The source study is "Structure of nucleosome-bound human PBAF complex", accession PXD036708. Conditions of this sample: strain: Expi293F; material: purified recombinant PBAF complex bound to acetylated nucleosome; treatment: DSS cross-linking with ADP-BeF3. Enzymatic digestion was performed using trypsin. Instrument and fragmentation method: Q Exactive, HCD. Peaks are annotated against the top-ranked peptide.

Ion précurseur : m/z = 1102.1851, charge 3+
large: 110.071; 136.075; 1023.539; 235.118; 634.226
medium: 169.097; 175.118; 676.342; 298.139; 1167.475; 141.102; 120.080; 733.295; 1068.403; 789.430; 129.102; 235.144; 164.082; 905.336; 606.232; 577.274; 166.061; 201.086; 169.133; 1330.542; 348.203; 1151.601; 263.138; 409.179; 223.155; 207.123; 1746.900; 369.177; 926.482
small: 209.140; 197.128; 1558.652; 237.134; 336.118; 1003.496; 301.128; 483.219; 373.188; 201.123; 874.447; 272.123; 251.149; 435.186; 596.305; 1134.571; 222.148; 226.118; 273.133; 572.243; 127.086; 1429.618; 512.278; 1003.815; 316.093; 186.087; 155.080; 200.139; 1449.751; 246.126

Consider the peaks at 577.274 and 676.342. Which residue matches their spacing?
The spacing of 99.068 matches valine (V), whose residue mass is 99.068.

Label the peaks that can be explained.
imm(H) (110.071); imm(Y) (136.075); y8 (1023.539); internal-PH (235.118); b5 (634.226); internal-PA (169.097); y1 (175.118); y5 (676.342); internal-EPA (298.139); b10 (1167.475); internal-PA-CO (141.102); b6 (733.295); b9 (1068.403); y6 (789.430); internal-YV-CO (235.144); b8 (905.336); a5 (606.232); y4 (577.274); internal-AE (201.086); b11 (1330.542); internal-PHI (348.203); y9 (1151.601); internal-YV (263.138); internal-HVGD (409.179); internal-HI-CO (223.155); internal-PH-CO (207.123); y15 (1746.900); internal-PAEA (369.177); y7 (926.482); internal-HV-CO (209.140); b13 (1558.652); internal-HV (237.134); internal-GDY (336.118); internal-YH (301.128); internal-PAEAN (483.219); internal-IVC(cam) (373.188); internal-VGD (272.123); internal-HI (251.149); internal-VGDY (435.186); internal-PAEANL (596.305); y9-NH3 (1134.571); internal-QP (226.118); internal-YH-CO (273.133); b12 (1429.618); y8++ (512.278); b3-H2O (316.093); internal-AN (186.087); y12 (1449.751)

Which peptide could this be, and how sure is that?
#1 N(deam)SMYHVGDYVYVEPAEANLQPHIVC(cam)IER (prob. 85%)
#2 anything else (prob. 15%)